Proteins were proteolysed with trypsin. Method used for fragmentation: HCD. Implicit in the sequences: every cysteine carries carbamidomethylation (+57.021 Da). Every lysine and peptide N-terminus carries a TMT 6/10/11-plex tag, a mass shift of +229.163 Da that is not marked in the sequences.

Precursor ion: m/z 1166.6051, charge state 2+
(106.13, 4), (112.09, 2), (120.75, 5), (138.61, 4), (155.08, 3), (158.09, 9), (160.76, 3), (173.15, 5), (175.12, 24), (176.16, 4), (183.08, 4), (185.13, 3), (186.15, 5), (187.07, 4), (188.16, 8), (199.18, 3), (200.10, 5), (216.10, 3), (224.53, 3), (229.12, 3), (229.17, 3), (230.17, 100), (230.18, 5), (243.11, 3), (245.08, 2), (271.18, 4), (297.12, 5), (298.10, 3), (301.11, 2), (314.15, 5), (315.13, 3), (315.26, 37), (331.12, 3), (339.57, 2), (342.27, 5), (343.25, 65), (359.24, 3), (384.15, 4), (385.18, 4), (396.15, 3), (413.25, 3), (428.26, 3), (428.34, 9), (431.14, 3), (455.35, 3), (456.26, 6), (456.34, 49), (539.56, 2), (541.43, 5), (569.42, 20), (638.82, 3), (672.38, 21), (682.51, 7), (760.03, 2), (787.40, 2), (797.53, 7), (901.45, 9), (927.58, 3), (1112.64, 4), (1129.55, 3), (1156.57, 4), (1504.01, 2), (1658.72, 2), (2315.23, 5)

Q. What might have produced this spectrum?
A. LIILDEADAM[Oxidation]TNDAQNALR
Estimated confidence: 99%

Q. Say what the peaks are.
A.
mz,ion
230.17,tag ion
343.25,b1
456.34,b2
315.26,a1
175.12,y1
672.38,y6
569.42,b3
428.34,a2
901.45,y8
158.09,y1-17
797.53,b5
682.51,b4
456.26,y4-17
314.15,internal AQN
541.43,a3
200.10,internal AQ
385.18,internal AQNA
1112.64,b8
187.07,internal AD
271.18,y2-17
1156.57,y11-64
243.11,internal QN
229.12,internal LD
359.24,y3
185.13,internal AL
331.12,internal TND
216.10,internal TN
315.13,internal DAQ
431.14,internal DEAD
245.08,internal DE
301.11,internal NDA
787.40,y7
112.09,immonium R-17

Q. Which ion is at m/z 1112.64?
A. The ion b8 gives the peak at m/z 1112.64; it corresponds to the first 8 residues (LIILDEAD), charge 1+.

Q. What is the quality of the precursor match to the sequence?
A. The expected m/z is 1166.6044, making the error +0.6 ppm.